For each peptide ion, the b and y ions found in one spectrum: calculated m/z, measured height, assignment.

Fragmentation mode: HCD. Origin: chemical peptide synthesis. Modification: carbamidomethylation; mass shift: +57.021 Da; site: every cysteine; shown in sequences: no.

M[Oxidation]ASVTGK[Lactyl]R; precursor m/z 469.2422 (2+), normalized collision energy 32
'175.12': 100 = y1,
'219.08': 80 = b2,
'267.16': 12 = y4++,
'306.11': 8 = b3,
'375.24': 6 = y2,
'432.26': 25 = y3,
'533.30': 93 = y4,
'632.37': 42 = y5,
'719.40': 100 = y6,
'790.44': 20 = y7

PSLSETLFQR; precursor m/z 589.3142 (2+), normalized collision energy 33
'175.12': 24 = y1,
'185.09': 43 = b2,
'298.18': 5 = b3,
'303.18': 5 = y2,
'385.21': 6 = b4,
'397.21': 1 = y6++,
'450.25': 11 = y3,
'514.25': 2 = b5,
'563.33': 11 = y4,
'664.38': 33 = y5,
'793.42': 30 = y6,
'880.45': 100 = y7,
'993.54': 65 = y8,
'1003.51': 1 = b9,
'1080.57': 97 = y9

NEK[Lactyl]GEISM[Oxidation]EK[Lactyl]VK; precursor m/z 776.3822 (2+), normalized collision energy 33
'147.11': 50 = y1,
'244.09': 29 = b2,
'246.18': 12 = y2,
'444.21': 78 = b3,
'446.30': 22 = y3,
'501.23': 11 = b4,
'575.34': 8 = y4,
'630.27': 13 = b5,
'654.84': 12 = y10++,
'722.38': 18 = y5,
'809.41': 80 = y6,
'922.49': 38 = y7,
'1051.53': 23 = y8,
'1108.56': 100 = y9,
'1308.67': 20 = y10

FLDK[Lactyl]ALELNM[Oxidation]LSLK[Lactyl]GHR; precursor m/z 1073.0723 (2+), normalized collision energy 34
'175.12': 32 = y1,
'261.16': 4 = b2,
'369.20': 4 = y3,
'569.32': 5 = y4,
'647.34': 5 = b5,
'769.43': 10 = y6,
'788.92': 9 = b13++,
'882.52': 6 = y7,
'888.98': 6 = b14++,
'889.47': 6 = b7,
'1143.59': 11 = y9,
'1385.72': 8 = y11,
'1498.80': 9 = y12,
'1576.83': 100 = b13

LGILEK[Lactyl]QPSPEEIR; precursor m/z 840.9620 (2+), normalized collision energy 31
'171.11': 6 = b2,
'175.12': 9 = y1,
'284.20': 26 = b3,
'288.20': 6 = y2,
'397.28': 16 = b4,
'414.22': 1 = y7++,
'417.25': 5 = y3,
'526.32': 4 = b5,
'546.29': 1 = y4,
'642.83': 1 = y10++,
'643.34': 13 = y5,
'699.37': 2 = y11++,
'726.44': 4 = b6,
'730.37': 5 = y6,
'784.42': 1 = y13++,
'827.43': 100 = y7,
'854.50': 1 = b7,
'955.48': 15 = y8,
'1155.60': 24 = y9,
'1284.64': 17 = y10,
'1397.73': 5 = y11,
'1510.81': 1 = y12,
'1567.83': 1 = y13

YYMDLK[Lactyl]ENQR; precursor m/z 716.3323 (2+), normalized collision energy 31
'175.12': 33 = y1,
'303.18': 7 = y2,
'327.13': 67 = b2,
'373.69': 4 = y5++,
'417.22': 31 = y3,
'430.24': 10 = y6++,
'458.17': 5 = b3,
'487.75': 1 = y7++,
'546.26': 46 = y4,
'553.27': 3 = y8++,
'573.20': 9 = b4,
'629.28': 1 = b9++,
'634.80': 2 = y9++,
'746.38': 63 = y5,
'859.46': 46 = y6,
'886.40': 1 = b6,
'974.49': 74 = y7,
'1105.53': 100 = y8,
'1268.59': 9 = y9